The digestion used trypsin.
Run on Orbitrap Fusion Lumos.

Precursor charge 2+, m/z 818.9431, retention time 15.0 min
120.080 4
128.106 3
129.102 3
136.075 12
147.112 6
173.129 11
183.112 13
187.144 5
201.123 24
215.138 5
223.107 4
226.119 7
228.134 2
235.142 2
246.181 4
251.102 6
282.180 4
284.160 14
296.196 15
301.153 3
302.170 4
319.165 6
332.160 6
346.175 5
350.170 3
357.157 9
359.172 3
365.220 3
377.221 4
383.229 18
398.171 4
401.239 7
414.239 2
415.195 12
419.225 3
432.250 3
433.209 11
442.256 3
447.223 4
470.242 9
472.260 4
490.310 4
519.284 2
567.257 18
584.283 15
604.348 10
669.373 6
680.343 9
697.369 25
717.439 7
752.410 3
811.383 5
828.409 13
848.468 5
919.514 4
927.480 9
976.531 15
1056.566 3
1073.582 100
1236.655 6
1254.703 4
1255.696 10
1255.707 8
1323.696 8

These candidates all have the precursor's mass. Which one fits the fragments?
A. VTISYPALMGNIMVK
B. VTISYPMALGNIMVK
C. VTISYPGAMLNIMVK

Option C.

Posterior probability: 99%
Assignments:
y1-H2O 129.102
immonium Y 136.075
y1 147.112
a2 173.129
b2-H2O 183.112
int. TI-CO 187.144
b2 201.123
int. TI 215.138
int. SY-CO 223.107
int. PGA 226.119
int. LN 228.134
y2 246.181
int. SY 251.102
int. TIS-H2O 284.160
b3-H2O 296.196
int. TIS 302.170
int. PGAM 357.157
int. MLN 359.172
y3 377.221
b4-H2O 383.229
b4 401.239
int. PGAML 470.242
int. MLNI 472.260
y4 490.310
int. PGAMLN 584.283
y5 604.348
y6 717.439
y7 848.468
y8 919.514
y9 976.531
y10-NH3 1056.566
y10 1073.582
y11 1236.655
y12 1323.696